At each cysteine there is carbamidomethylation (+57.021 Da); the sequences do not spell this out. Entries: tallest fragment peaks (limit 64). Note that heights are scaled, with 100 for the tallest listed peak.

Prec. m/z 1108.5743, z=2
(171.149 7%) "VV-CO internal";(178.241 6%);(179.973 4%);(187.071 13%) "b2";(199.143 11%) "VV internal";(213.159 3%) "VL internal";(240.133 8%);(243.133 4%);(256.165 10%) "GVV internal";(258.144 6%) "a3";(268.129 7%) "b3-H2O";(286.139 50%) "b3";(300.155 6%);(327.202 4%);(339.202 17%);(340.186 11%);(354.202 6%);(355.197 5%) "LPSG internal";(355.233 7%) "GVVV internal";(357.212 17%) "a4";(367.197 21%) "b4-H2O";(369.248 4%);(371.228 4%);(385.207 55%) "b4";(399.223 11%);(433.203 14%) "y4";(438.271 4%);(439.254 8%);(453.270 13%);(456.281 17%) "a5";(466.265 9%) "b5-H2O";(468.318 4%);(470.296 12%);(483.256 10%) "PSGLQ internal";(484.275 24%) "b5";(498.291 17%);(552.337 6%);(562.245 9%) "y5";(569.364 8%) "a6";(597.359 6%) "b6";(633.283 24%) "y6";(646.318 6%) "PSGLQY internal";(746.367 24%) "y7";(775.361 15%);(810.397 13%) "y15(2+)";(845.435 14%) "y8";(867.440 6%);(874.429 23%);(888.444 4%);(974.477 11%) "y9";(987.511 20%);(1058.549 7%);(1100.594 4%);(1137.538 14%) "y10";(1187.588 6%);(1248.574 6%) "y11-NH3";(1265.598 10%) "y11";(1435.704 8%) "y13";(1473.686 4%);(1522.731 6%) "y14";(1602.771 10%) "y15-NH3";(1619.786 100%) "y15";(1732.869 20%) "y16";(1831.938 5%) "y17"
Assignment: EGVVVLPSGLQYEVIAEGNDK
Assignment confidence: 0.99
Other contenders: none
Mass error: -1.4 ppm; Intensity explained: 71%; Bond coverage: 15 of 20; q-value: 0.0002; Residues the ladder does not order: E1-G2, G9-L10, G18-K21

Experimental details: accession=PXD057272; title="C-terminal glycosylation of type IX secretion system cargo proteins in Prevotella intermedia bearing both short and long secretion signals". This one is from Prevotella intermedia ATCC 25611 = DSM 20706. Recorded for this sample: strain: ATCC 25611; medium: brain-heart infusion and tryptic soy broth with hemin, vitamin K and cysteine; time: 24 h growth. Enzyme: trypsin. Instrument = Orbitrap Fusion Lumos; fragmentation = HCD.